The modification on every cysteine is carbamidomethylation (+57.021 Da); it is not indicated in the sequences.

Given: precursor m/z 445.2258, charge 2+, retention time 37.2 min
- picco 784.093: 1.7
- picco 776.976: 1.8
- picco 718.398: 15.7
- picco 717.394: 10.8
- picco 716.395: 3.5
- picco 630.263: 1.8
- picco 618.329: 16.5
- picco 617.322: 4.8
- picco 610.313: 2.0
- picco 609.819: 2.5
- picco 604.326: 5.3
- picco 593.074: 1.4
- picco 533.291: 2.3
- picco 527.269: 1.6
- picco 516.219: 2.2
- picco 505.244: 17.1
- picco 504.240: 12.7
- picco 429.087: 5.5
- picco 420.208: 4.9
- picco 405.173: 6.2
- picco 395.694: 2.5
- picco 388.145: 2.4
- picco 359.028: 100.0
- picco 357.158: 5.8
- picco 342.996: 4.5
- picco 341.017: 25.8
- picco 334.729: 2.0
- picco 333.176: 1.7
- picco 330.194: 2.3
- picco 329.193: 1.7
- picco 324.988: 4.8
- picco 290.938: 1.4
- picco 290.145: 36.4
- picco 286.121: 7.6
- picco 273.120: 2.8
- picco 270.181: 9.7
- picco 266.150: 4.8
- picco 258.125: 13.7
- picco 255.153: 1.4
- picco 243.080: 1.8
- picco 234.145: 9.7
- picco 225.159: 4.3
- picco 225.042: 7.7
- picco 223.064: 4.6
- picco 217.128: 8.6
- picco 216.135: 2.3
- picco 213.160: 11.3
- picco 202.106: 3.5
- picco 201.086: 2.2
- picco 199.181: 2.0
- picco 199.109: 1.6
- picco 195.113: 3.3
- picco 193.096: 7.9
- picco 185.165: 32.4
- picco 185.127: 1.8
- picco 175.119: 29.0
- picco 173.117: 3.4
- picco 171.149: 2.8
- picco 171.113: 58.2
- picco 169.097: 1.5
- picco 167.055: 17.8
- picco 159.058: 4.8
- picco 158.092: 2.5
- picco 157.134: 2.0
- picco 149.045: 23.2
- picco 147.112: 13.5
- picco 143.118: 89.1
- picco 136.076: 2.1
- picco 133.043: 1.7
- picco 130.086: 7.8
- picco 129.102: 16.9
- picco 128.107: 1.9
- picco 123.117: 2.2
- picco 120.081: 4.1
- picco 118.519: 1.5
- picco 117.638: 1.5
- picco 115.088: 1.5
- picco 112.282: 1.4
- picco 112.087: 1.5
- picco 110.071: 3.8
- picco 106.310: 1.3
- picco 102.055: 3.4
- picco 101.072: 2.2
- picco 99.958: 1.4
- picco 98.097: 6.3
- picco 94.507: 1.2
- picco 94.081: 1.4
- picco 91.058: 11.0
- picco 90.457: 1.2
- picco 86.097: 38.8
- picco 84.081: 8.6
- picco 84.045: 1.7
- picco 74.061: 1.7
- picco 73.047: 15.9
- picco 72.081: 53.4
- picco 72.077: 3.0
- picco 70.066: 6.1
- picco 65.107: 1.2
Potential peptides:
1. (+26.02)-VCALGESK: 75%
Observed mass: 888.437 Da
Fragment assignments: 147.112 y1, 234.145 y2, 420.208 y4, 533.291 y5, 604.326 y6, 286.121 b2, 357.158 b3, 527.269 b5, 129.102 y1-H2O, 130.086 y1-NH3, 216.135 y2-H2O, 98.097 a1, 258.125 a2, 72.081 imm(V), 84.045 imm(E-H2O), 84.081 imm(K-NH3), 86.097 imm(L/I), 102.055 imm(E), 133.043 imm(C(cam))

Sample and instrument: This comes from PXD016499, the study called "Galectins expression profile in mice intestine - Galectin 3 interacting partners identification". Species of origin: Mus musculus. Recorded for this sample: strain: C57BL/6; material: jejunum enterocytes. enzyme=trypsin. Tandem mass spectra were obtained by HCD.